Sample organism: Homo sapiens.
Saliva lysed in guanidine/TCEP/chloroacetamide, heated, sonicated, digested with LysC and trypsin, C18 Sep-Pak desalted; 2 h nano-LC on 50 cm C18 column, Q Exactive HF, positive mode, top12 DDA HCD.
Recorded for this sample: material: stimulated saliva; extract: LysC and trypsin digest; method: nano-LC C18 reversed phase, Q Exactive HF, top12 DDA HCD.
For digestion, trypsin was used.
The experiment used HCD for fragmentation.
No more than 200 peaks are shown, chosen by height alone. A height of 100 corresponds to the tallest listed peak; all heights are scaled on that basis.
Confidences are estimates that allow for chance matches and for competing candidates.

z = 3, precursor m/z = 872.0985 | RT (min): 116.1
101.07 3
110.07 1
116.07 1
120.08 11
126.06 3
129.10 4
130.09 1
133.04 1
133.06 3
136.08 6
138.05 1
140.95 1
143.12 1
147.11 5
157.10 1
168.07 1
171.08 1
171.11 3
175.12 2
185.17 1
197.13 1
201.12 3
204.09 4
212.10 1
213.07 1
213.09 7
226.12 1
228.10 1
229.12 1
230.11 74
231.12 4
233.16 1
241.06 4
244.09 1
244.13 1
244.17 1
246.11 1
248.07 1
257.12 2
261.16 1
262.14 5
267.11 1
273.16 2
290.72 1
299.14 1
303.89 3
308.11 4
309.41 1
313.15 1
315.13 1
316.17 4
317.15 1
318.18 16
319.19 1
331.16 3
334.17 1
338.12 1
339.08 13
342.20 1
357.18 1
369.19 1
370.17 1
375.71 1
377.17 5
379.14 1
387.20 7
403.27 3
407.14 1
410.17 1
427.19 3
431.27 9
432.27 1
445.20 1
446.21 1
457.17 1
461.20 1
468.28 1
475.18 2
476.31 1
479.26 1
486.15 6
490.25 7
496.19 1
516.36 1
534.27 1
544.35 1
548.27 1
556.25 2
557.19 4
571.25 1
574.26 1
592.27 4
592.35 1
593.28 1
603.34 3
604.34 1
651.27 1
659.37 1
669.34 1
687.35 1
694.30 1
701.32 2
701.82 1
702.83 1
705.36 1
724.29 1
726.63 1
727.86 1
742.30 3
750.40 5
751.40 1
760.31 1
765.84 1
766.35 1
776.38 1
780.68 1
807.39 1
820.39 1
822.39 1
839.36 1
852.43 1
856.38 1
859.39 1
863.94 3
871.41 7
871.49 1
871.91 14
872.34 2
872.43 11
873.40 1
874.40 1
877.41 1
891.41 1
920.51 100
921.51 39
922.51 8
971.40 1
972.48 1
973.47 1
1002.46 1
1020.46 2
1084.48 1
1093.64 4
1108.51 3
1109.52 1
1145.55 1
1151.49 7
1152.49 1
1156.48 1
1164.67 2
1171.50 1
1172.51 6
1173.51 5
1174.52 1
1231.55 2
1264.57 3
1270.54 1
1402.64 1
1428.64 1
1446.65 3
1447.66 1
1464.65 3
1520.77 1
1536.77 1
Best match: KENKN(+0.98)EKVIEHIMEDLDTNADK (confidence 35%); or KEN(+0.98)KNEKVIEHIMEDLDTNADK (confidence 35%); or KENKNEKVIEHIMEDLDTNADK with an M+1 precursor (confidence 15%)
Protein: Protein S100-A9 (S100A9, P06702)
Position in protein: 51-72
Organism: Homo sapiens
Neutral mass: 2613.274 Da
Fragment assignments, taking the likeliest candidate:
y1 147.11
y2 262.14
y5 548.27
y7 776.38
y8 891.41
y9 1020.46
y10 1151.49
y11 1264.57
y12^2 701.32
y13^2 765.84
y14^2 822.39
y1-18 129.10
y1-17 130.09
y2-18 244.13
immonium H 110.07
y12^2 isotope 701.82
y13^2 isotope 766.35
y10 isotope 1152.49